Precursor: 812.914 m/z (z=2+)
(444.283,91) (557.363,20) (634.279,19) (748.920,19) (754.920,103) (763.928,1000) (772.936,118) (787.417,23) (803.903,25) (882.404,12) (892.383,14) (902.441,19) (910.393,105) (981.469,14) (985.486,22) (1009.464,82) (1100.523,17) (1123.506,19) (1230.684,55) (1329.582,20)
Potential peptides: {"EGHTEGGELVNELLK": "possible"}
Marked peaks: parent-H2O++ at 803.90, b_9-H2O at 892.38, b_9 at 910.39, a_10 at 981.47, b_10 at 1009.46, b_11 at 1123.51

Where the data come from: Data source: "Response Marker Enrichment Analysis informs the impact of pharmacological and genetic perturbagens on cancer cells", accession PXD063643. This sample is of Homo sapiens origin. The sample was digested using trypsin. Recorded on Q Exactive.